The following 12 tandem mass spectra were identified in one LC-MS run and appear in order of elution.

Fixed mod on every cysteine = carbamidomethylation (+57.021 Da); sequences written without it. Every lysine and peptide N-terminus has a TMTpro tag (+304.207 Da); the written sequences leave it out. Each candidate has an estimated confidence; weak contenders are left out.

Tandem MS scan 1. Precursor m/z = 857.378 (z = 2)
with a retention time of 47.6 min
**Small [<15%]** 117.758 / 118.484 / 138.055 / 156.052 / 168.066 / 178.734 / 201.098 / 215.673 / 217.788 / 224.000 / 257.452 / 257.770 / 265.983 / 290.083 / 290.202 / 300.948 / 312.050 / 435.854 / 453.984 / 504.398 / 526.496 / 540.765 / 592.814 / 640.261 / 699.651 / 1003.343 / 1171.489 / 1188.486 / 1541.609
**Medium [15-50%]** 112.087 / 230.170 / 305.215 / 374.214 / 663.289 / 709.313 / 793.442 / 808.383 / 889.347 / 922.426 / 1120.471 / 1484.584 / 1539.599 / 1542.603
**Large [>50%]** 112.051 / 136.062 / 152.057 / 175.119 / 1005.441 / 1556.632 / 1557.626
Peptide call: CEDVNECEAQR [confident]
Formula: C60[13C]7H109N19[15N]2O27S2
Monoisotopic mass: 1712.7419 Da
From protein: Fibulin-2 (FBLN2, P98095)
Explained peaks: 175.119 = y1 | 374.214 = y3 | 663.289 = y5 | 1005.441 = y8 | 1120.471 = y9 | 709.313 = b3 | 808.383 = b4 | 922.426 = b5 | 889.347 = y7-NH3 | 112.087 = immonium R-NH3 | 305.215 = intact tag

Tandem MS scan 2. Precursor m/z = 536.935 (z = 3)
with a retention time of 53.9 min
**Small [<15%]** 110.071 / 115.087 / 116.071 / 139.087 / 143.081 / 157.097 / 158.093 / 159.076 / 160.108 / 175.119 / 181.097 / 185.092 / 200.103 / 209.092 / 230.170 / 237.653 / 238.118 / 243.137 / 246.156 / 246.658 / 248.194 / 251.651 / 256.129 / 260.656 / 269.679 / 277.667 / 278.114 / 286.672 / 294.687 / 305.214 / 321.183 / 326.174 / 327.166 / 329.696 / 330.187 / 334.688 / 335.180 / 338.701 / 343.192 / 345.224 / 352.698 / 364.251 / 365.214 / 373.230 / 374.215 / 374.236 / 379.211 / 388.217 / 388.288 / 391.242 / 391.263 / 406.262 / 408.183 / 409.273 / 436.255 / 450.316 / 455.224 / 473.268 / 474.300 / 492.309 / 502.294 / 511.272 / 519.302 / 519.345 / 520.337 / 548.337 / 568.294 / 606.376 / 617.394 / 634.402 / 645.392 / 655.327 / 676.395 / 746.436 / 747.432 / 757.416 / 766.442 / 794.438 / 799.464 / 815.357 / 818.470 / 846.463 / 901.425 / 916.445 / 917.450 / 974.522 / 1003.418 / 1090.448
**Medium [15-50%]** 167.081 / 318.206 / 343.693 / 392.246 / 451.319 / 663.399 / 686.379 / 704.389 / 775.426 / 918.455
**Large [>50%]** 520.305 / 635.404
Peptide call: TLSGMCSGHQAR [fairly confident]
Formula: C58[13C]7H110N20[15N]2O21S2
Monoisotopic mass: 1607.7833 Da
From protein: Protein unc-45 homolog B (UNC45B, Q8IWX7)
Explained peaks: 175.119 = y1 | 246.156 = y2 | 374.215 = y3 | 511.272 = y4 | 568.294 = y5 | 655.327 = y6 | 815.357 = y7 | 408.183 = y7 2+ | 1003.418 = y9 | 1090.448 = y10 | 406.262 = b1 | 519.345 = b2 | 606.376 = b3 | 663.399 = b4 | 794.438 = b5 | 158.093 = y1-NH3 | 645.392 = b4-H2O | 766.442 = a5 | 110.071 = immonium H | 305.214 = intact tag
Probable co-eluting peptide: SQPSAAQPSK (3+, m/z 536.98): 451.319 = y1 | 520.305 = b2 | 635.404 = y3 | 704.389 = b4 | 775.426 = b5 | 846.463 = b6 | 974.522 = b7

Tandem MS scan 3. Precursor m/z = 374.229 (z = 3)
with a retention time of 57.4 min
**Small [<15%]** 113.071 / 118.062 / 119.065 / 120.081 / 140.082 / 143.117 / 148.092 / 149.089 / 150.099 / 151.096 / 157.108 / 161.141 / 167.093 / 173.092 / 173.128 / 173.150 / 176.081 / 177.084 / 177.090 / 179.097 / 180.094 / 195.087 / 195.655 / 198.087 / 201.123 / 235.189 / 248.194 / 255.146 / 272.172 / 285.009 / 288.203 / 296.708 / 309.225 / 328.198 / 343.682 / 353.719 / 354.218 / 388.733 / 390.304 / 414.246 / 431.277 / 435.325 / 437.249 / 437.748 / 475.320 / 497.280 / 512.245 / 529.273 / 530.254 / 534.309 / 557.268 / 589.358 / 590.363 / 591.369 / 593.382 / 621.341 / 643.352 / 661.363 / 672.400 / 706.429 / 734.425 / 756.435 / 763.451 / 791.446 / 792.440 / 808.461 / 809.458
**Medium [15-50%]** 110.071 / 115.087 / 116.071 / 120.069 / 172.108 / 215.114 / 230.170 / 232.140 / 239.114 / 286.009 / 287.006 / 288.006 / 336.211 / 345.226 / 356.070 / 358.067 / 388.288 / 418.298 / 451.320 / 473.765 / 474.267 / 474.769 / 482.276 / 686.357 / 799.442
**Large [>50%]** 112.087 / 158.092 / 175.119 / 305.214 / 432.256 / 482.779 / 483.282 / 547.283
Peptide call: LRDSLGR [confident]
Formula: C41[13C]7H86N14[15N]2O14
Monoisotopic mass: 1119.6685 Da
From protein: Complex I assembly factor ACAD9, mitochondrial (ACAD9, Q9H845)
Explained peaks: 175.119 = y1 | 232.140 = y2 | 345.226 = y3 | 432.256 = y4 | 547.283 = y5 | 418.298 = b1 | 388.733 = b4 2+ | 157.108 = y1-H2O | 158.092 = y1-NH3 | 215.114 = y2-NH3 | 328.198 = y3-NH3 | 414.246 = y4-H2O | 529.273 = y5-H2O | 530.254 = y5-NH3 | 686.357 = y6-NH3 | 343.682 = y6-NH3 2+ | 672.400 = b3-NH3 | 336.211 = b3-H2O 2+ | 390.304 = a1 | 112.087 = immonium R-NH3 | 305.214 = intact tag

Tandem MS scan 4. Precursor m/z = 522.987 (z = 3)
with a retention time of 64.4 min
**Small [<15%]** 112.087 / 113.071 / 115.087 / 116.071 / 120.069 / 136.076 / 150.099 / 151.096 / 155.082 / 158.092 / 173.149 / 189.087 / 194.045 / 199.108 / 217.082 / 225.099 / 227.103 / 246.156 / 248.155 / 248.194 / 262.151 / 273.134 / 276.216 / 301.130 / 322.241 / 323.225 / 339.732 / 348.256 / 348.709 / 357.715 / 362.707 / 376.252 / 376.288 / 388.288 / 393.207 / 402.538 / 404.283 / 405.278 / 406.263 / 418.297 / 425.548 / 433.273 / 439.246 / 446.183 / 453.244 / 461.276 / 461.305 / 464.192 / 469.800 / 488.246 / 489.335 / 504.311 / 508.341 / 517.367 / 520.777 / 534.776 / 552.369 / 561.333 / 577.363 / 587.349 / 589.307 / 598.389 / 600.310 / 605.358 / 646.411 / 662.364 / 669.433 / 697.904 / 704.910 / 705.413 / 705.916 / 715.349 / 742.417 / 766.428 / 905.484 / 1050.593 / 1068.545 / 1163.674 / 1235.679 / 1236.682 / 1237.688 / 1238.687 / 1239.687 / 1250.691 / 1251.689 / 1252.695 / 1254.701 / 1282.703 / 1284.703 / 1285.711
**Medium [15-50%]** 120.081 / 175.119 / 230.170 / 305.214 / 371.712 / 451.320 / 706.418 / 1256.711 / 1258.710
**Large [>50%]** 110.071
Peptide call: VLEQDKAR [fairly confident]
Formula: C56[13C]14H121N15[15N]4O20
Monoisotopic mass: 1565.9386 Da
From protein: Desmoplakin (DSP, P15924)
Explained peaks: 175.119 = y1 | 246.156 = y2 | 339.732 = y3 2+ | 461.276 = y5 2+ | 1050.593 = y6 | 1163.674 = y7 | 404.283 = b1 | 517.367 = b2 | 646.411 = b3 | 158.092 = y1-NH3 | 376.288 = a1 | 112.087 = immonium R-NH3 | 305.214 = intact tag
Probable co-eluting peptide: QATHYYHSEAFK (4+, m/z 523.28): 451.320 = y1 | 504.311 = b2 | 598.389 = y2 | 605.358 = b3 | 742.417 = b4 | 905.484 = b5 | 1068.545 = b6

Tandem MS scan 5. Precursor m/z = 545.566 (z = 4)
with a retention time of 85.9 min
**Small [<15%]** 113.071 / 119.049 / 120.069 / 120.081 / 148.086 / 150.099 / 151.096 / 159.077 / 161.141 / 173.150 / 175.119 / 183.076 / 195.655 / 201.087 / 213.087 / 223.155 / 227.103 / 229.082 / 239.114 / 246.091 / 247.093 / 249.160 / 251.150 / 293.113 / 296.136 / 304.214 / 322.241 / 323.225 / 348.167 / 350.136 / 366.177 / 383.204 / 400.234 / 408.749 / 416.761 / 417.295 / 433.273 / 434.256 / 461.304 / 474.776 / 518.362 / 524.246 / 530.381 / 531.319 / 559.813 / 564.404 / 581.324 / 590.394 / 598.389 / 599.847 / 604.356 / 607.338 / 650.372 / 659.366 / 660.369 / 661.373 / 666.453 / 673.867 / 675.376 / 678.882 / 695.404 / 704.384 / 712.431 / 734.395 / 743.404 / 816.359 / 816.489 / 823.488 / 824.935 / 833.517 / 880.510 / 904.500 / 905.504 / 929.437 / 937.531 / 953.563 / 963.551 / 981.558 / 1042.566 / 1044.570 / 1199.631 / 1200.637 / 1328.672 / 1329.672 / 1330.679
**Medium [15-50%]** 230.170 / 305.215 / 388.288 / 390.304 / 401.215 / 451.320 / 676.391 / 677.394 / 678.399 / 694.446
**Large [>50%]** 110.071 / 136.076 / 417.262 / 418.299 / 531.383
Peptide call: ILYEGTHLDPERK [confident]
Formula: C86[13C]14H161N21[15N]4O28
Monoisotopic mass: 2178.2294 Da
From protein: Cytochrome c oxidase assembly protein COX20, mitochondrial (COX20, Q5RI15)
Explained peaks: 451.320 = y1 | 304.214 = y2 2+ | 833.517 = y4 | 417.262 = y4 2+ | 474.776 = y5 2+ | 531.319 = y6 2+ | 599.847 = y7 2+ | 400.234 = y7 3+ | 650.372 = y8 2+ | 678.882 = y9 2+ | 743.404 = y10 2+ | 824.935 = y11 2+ | 418.299 = b1 | 531.383 = b2 | 694.446 = b3 | 823.488 = b4 | 880.510 = b5 | 981.558 = b6 | 559.813 = b7 2+ | 673.867 = b9 2+ | 590.394 = y2-NH3 | 816.489 = y4-NH3 | 408.749 = y4-NH3 2+ | 734.395 = y10-H2O 2+ | 963.551 = b6-H2O | 390.304 = a1 | 666.453 = a3 | 953.563 = a6 | 159.077 = int GT | 213.087 = int DP | 223.155 = int HL-CO | 227.103 = int PE | 239.114 = int TH | 251.150 = int HL | 293.113 = int YE | 296.136 = int GTH | 350.136 = int YEG | 366.177 = int HLD | 383.204 = int PER | 110.071 = immonium H | 136.076 = immonium Y | 305.215 = intact tag

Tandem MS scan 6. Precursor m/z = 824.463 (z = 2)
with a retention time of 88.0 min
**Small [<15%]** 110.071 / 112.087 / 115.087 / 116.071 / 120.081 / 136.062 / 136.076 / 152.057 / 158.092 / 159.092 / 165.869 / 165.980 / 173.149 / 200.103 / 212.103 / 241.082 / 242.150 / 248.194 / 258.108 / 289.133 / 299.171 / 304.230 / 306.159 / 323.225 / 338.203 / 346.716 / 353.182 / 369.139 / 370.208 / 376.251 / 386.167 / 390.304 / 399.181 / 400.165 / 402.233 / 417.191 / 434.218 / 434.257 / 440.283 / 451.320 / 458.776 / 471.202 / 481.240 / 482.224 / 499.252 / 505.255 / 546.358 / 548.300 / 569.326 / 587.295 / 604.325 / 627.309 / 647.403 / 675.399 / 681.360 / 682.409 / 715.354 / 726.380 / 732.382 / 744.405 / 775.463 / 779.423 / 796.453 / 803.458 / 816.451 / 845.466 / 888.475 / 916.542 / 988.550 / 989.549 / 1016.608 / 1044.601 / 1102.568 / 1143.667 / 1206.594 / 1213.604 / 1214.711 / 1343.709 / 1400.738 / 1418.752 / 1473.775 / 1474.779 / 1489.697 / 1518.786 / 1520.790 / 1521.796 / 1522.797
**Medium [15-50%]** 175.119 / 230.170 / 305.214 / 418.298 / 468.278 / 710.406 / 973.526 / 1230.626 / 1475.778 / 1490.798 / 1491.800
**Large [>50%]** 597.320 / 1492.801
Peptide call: LQEQLQVAQMR [confident]
Formula: C64[13C]7H123N19[15N]2O21S
Monoisotopic mass: 1646.9099 Da
From protein: Unconventional myosin-XVIIIb (MYO18B, Q8IUG5)
Explained peaks: 175.119 = y1 | 306.159 = y2 | 434.218 = y3 | 505.255 = y4 | 604.325 = y5 | 732.382 = y6 | 845.466 = y7 | 973.526 = y8 | 1102.568 = y9 | 1230.626 = y10 | 418.298 = b1 | 546.358 = b2 | 675.399 = b3 | 803.458 = b4 | 916.542 = b5 | 1044.601 = b6 | 1143.667 = b7 | 1214.711 = b8 | 158.092 = y1-NH3 | 289.133 = y2-NH3 | 417.191 = y3-NH3 | 587.295 = y5-NH3 | 715.354 = y6-NH3 | 1213.604 = y10-NH3 | 390.304 = a1 | 647.403 = a3 | 775.463 = a4 | 1016.608 = a6 | 299.171 = int QVA | 370.208 = int QLQ | 386.167 = int QEQ | 499.252 = int QEQL | 112.087 = immonium R-NH3 | 305.214 = intact tag

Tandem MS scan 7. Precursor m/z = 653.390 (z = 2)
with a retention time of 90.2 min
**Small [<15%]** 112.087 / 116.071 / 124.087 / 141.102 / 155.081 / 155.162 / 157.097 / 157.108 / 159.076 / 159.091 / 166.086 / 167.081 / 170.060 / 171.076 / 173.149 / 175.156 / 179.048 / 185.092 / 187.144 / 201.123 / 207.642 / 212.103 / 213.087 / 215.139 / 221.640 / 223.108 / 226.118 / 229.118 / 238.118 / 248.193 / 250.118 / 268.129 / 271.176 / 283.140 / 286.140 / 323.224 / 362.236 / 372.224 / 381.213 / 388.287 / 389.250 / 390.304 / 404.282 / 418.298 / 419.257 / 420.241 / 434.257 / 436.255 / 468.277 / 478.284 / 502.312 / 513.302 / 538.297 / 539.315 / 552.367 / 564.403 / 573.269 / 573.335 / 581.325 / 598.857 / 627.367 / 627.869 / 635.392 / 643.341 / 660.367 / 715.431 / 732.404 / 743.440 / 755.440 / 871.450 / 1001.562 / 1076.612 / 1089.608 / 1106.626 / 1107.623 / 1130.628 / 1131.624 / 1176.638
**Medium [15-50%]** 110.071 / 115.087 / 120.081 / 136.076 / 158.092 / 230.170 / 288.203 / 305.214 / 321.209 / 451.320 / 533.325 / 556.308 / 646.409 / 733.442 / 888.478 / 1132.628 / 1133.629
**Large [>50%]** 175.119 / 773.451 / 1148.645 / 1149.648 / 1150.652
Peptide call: IDISPSTLR [confident]
Formula: C51[13C]7H101N13[15N]2O18
Monoisotopic mass: 1304.7625 Da
From protein: Bcl-2-associated transcription factor 1 (BCLAF1, Q9NYF8)
Explained peaks: 175.119 = y1 | 288.203 = y2 | 389.250 = y3 | 573.335 = y5 | 660.367 = y6 | 773.451 = y7 | 888.478 = y8 | 418.298 = b1 | 533.325 = b2 | 646.409 = b3 | 733.442 = b4 | 157.108 = y1-H2O | 158.092 = y1-NH3 | 271.176 = y2-NH3 | 372.224 = y3-NH3 | 556.308 = y5-NH3 | 643.341 = y6-NH3 | 755.440 = y7-H2O | 871.450 = y8-NH3 | 715.431 = b4-H2O | 390.304 = a1 | 268.129 = int PST-H2O | 286.140 = int PST | 112.087 = immonium R-NH3 | 305.214 = intact tag

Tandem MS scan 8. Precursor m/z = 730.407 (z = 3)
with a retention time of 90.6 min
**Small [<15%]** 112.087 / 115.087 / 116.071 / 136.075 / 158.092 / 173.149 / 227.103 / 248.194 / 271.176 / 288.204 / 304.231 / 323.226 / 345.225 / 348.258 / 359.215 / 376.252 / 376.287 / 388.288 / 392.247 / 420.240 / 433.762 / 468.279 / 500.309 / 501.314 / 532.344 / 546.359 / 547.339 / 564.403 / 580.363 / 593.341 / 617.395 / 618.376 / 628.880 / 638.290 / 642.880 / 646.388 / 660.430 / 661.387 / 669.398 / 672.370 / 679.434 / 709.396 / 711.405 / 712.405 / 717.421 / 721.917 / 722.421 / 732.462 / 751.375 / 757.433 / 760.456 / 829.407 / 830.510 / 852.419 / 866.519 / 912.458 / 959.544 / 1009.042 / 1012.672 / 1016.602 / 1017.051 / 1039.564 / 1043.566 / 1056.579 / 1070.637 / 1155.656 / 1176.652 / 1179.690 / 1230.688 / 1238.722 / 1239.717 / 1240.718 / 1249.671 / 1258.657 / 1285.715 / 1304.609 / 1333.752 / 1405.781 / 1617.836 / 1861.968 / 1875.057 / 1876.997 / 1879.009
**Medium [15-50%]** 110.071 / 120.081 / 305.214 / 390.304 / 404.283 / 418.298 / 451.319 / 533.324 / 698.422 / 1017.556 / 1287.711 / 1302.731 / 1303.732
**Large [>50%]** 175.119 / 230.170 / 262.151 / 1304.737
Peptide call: LQTEKETLFNDSR [confident]
Formula: C83[13C]14H159N21[15N]4O31
Monoisotopic mass: 2188.1985 Da
From protein: GRIP1-associated protein 1 (GRIPAP1, Q4V328)
Explained peaks: 175.119 = y1 | 262.151 = y2 | 638.290 = y5 | 751.375 = y6 | 852.419 = y7 | 418.298 = b1 | 546.359 = b2 | 669.398 = b6 2+ | 158.092 = y1-NH3 | 711.405 = b7-NH3 2+ | 390.304 = a1 | 112.087 = immonium R-NH3 | 120.081 = immonium F | 305.214 = intact tag

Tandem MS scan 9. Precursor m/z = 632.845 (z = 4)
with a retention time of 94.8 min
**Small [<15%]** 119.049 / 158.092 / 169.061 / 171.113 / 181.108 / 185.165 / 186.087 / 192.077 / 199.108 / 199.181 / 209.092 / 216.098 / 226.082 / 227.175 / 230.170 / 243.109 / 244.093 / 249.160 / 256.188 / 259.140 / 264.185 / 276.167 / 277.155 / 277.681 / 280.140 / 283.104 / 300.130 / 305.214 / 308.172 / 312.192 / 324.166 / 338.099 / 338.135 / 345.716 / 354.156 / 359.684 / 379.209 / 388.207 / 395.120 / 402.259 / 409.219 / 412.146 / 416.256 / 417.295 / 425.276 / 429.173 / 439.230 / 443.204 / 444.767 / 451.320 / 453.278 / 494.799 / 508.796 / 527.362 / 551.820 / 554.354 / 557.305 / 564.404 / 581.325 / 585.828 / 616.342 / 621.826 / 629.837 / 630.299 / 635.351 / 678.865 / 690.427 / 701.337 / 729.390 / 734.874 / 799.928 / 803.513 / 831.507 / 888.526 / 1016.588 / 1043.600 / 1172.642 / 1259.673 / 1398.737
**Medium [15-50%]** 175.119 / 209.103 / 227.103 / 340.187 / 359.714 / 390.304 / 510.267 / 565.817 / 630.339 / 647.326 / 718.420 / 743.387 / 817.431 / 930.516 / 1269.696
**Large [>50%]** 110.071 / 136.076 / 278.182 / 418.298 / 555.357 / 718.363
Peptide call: IHYIGQNEPELLVAHAYTR [confident]
Formula: C109[13C]7H179N29[15N]2O32
Monoisotopic mass: 2527.3508 Da
From protein: Heme oxygenase 2 (HMOX2, P30519)
Explained peaks: 175.119 = y1 | 276.167 = y2 | 439.230 = y3 | 510.267 = y4 | 647.326 = y5 | 324.166 = y5 2+ | 718.363 = y6 | 359.684 = y6 2+ | 817.431 = y7 | 409.219 = y7 2+ | 930.516 = y8 | 1043.600 = y9 | 1172.642 = y10 | 1269.696 = y11 | 635.351 = y11 2+ | 1398.737 = y12 | 418.298 = b1 | 555.357 = b2 | 278.182 = b2 2+ | 718.420 = b3 | 359.714 = b3 2+ | 831.507 = b4 | 416.256 = b4 2+ | 888.526 = b5 | 444.767 = b5 2+ | 1016.588 = b6 | 508.796 = b6 2+ | 565.817 = b7 2+ | 1259.673 = b8 | 630.339 = b8 2+ | 678.865 = b9 2+ | 743.387 = b10 2+ | 799.928 = b11 2+ | 158.092 = y1-NH3 | 259.140 = y2-NH3 | 630.299 = y5-NH3 | 701.337 = y6-NH3 | 557.305 = b7-NH3 2+ | 621.826 = b8-NH3 2+ | 734.874 = b10-NH3 2+ | 390.304 = a1 | 527.362 = a2 | 690.427 = a3 | 803.513 = a4 | 171.113 = int IG | 181.108 = int AH-CO | 186.087 = int GQ | 199.108 = int EP-CO | 199.181 = int LL-CO | 209.092 = int EP-H2O | 209.103 = int AH | 216.098 = int NE-CO | 226.082 = int NE-H2O | 227.103 = int EP | 227.175 = int LL | 243.109 = int QN | 244.093 = int NE | 249.160 = int YI-CO | 277.155 = int YI | 280.140 = int AHA | 300.130 = int GQN | 308.172 = int VAH | 340.187 = int PEL | 379.209 = int VAHA | 429.173 = int GQNE | 443.204 = int AHAY | 110.071 = immonium H | 136.076 = immonium Y | 305.214 = intact tag

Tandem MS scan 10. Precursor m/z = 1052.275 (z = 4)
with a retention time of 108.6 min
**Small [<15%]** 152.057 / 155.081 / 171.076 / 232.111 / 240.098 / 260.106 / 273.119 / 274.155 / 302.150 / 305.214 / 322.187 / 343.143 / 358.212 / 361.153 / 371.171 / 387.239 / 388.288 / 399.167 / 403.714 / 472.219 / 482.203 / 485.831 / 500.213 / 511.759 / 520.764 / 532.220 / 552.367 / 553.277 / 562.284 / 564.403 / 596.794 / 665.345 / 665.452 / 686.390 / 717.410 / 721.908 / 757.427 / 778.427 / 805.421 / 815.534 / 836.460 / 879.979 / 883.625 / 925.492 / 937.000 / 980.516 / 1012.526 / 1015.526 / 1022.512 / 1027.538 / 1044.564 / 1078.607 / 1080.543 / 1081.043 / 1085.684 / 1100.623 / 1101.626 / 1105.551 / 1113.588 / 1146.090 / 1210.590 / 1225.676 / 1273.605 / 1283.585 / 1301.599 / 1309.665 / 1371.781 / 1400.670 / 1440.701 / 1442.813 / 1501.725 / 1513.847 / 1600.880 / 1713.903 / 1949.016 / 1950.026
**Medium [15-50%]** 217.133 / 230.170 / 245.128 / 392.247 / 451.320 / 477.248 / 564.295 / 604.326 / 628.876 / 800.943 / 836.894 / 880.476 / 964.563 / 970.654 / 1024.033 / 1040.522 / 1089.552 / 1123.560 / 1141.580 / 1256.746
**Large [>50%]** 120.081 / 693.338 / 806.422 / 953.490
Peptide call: GSDELFSTCVTNGPFIMSSNSASAANGNDSKK [fairly confident]
Formula: C159[13C]21H288N42[15N]6O62S2
Monoisotopic mass: 4205.0827 Da
From protein: Polypyrimidine tract-binding protein 1 (PTBP1, P26599)
Explained peaks: 451.320 = y1 | 883.625 = y2 | 970.654 = y3 | 485.831 = y3 2+ | 1085.684 = y4 | 1256.746 = y6 | 628.876 = y6 2+ | 1022.512 = y24 3+ | 564.295 = b3 | 693.338 = b4 | 806.422 = b5 | 953.490 = b6 | 1040.522 = b7 | 1141.580 = b8 | 1301.599 = b9 | 1400.670 = b10 | 1501.725 = b11 | 1080.543 = y16-NH3 2+ | 1123.560 = b8-H2O | 1283.585 = b9-H2O | 665.345 = a4 | 778.427 = a5 | 925.492 = a6 | 1012.526 = a7 | 1273.605 = a9 | 155.081 = int GP | 217.133 = int PF-CO | 232.111 = int CV-CO | 245.128 = int PF | 260.106 = int CV | 273.119 = int TNG | 302.150 = int GPF | 343.143 = int TCV-H2O | 358.212 = int PFI | 361.153 = int TCV | 120.081 = immonium F | 305.214 = intact tag | 1081.043 = y16-NH3 2+ iso1
Probable co-eluting peptide: SPDLYFNPSDITK (2+, m/z 1053.08): 552.367 = y2 | 604.326 = b3 | 665.452 = y3 | 717.410 = b4 | 880.476 = b5 | 964.563 = y6 | 1027.538 = b6 | 1078.607 = y7 | 1225.676 = y8 | 1440.701 = b10 | 1713.903 = y12

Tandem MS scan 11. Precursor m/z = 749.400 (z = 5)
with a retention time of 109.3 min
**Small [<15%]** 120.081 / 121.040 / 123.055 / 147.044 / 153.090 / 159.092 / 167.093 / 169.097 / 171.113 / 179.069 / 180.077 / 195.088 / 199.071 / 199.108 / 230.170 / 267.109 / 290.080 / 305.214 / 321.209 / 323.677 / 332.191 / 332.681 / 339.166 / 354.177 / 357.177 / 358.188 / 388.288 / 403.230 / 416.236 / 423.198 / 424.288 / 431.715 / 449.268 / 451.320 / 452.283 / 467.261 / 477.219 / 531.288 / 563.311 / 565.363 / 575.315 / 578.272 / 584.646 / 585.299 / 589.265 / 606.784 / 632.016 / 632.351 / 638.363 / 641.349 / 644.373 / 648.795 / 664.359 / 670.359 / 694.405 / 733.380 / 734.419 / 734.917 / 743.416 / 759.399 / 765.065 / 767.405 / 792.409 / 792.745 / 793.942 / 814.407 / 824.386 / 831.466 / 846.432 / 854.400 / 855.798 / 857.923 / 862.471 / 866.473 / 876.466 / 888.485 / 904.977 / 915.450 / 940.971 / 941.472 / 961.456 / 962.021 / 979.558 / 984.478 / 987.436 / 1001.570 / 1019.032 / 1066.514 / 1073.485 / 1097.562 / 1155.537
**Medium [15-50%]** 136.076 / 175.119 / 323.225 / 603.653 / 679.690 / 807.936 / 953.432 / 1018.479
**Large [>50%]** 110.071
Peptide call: GSNTCELIFEDCKIPAANILGHENK [confident]
Formula: C144[13C]21H267N37[15N]6O50S2
Monoisotopic mass: 3741.9640 Da
From protein: Isovaleryl-CoA dehydrogenase, mitochondrial (IVD, P26440)
Explained peaks: 451.320 = y1 | 565.363 = y2 | 694.405 = y3 | 831.466 = y4 | 416.236 = y4 2+ | 888.485 = y5 | 1001.570 = y6 | 734.419 = y11 2+ | 449.268 = b2 | 563.311 = b3 | 664.359 = b4 | 824.386 = b5 | 953.432 = b6 | 1066.514 = b7 | 354.177 = int PAAN | 467.261 = int PAANI | 110.071 = immonium H | 120.081 = immonium F | 305.214 = intact tag | 734.917 = y11 2+ iso1

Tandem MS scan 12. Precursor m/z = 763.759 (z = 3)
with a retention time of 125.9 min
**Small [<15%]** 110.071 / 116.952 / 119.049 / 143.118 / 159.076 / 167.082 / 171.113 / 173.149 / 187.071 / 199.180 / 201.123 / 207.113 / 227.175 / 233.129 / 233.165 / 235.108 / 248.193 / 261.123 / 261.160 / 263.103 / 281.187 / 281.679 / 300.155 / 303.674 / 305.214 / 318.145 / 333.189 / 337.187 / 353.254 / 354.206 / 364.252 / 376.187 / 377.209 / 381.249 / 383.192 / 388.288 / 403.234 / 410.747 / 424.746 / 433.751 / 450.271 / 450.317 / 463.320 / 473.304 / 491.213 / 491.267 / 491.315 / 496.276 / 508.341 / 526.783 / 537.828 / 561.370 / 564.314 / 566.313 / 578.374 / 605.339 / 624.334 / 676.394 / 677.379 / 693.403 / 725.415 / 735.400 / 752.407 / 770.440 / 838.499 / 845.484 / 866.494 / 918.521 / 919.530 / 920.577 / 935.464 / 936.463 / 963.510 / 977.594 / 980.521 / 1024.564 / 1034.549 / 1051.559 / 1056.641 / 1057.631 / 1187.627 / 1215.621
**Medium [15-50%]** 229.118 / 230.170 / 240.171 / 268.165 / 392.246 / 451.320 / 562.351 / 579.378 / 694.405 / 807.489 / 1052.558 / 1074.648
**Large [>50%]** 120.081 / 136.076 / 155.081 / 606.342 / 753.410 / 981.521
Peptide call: SVDFLDAYPGILDQK [confident]
Formula: C93[13C]14H167N19[15N]4O31
Monoisotopic mass: 2288.2549 Da
From protein: Peroxisomal acyl-coenzyme A oxidase 3 (ACOX3, O15254)
Explained peaks: 451.320 = y1 | 579.378 = y2 | 694.405 = y3 | 807.489 = y4 | 920.577 = y5 | 977.594 = y6 | 1074.648 = y7 | 537.828 = y7 2+ | 392.246 = b1 | 491.315 = b2 | 606.342 = b3 | 753.410 = b4 | 866.494 = b5 | 981.521 = b6 | 1052.558 = b7 | 1215.621 = b8 | 561.370 = y2-H2O | 562.351 = y2-NH3 | 281.679 = y2-NH3 2+ | 676.394 = y3-H2O | 677.379 = y3-NH3 | 1056.641 = y7-H2O | 1057.631 = y7-NH3 | 473.304 = b2-H2O | 735.400 = b4-H2O | 963.510 = b6-H2O | 1034.549 = b7-H2O | 364.252 = a1 | 463.320 = a2 | 725.415 = a4 | 838.499 = a5 | 1024.564 = a7 | 1187.627 = a8 | 143.118 = int GI-CO | 155.081 = int PG | 159.076 = int DA-CO | 171.113 = int GI | 187.071 = int DA | 199.180 = int IL-CO | 201.123 = int LD-CO | 207.113 = int AY-CO | 227.175 = int IL | 229.118 = int LD | 233.129 = int YP-CO | 233.165 = int FL-CO | 235.108 = int AY | 261.123 = int YP | 261.160 = int FL | 263.103 = int DF | 268.165 = int PGI | 300.155 = int LDA | 318.145 = int YPG | 376.187 = int DFL | 381.249 = int PGIL | 491.213 = int DFLD | 496.276 = int PGILD | 624.334 = int PGILDQ | 120.081 = immonium F | 136.076 = immonium Y | 305.214 = intact tag

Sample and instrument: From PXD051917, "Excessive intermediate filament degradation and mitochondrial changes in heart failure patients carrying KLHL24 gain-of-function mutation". Species sampled: Homo sapiens. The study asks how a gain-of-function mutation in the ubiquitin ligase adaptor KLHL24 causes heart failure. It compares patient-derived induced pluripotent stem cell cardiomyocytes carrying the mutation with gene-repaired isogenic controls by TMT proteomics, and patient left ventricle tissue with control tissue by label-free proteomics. Proteins were digested with trypsin. The measurements used Orbitrap Exploris 480 as the mass spectrometer and HCD for fragmentation.